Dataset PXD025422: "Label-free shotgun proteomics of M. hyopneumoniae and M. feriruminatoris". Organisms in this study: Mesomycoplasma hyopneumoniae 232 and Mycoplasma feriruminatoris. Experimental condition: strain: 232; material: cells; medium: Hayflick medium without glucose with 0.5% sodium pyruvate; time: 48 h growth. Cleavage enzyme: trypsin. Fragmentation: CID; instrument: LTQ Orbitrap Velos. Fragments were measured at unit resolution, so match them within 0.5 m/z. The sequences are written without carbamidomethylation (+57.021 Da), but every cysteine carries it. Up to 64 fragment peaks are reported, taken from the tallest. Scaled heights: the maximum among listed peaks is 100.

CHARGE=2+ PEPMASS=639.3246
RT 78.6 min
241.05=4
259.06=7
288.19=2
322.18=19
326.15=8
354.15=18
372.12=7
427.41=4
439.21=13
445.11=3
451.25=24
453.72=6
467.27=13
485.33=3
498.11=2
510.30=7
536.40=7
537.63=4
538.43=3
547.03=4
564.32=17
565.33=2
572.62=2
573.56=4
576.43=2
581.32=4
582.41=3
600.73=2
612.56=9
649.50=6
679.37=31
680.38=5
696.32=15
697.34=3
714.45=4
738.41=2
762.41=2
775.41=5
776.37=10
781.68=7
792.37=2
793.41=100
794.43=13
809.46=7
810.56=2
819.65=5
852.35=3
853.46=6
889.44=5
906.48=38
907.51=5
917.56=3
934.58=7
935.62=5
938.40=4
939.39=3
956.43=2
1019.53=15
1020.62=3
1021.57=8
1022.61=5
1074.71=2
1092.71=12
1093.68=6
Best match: EEIINDLEFR (0.99)
Modifications: none | Molecular formula: C56H88N14O20 | Mass error: +3.7 ppm | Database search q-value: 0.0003 | Order taken from the database: F9-R10
Interpreted peaks: 793.41 [y6]; 906.48 [y7]; 679.37 [y5]; 451.25 [y3]; 322.18 [y2]; 354.15 [b3-H2O]; 564.32 [y4]; 1019.53 [y8]; 696.32 [b6-H2O]; 467.27 [b4-H2O]; 794.43 [y6 isotope]; 776.37 [y6-NH3]; 510.30 [y8++]; 259.06 [b2]; 809.46 [b7-H2O]; 372.12 [b3]; 453.72 [y7++]; 889.44 [y7-NH3]; 907.51 [y7 isotope]; 680.38 [y5 isotope]; 775.41 [y6-H2O]; 938.40 [b8-H2O]; 241.05 [b2-H2O]; 581.32 [b5-H2O]; 714.45 [b6]; 485.33 [b4]; 1020.62 [y8 isotope]; 810.56 [b7-H2O isotope]; 565.33 [y4 isotope]; 956.43 [b8]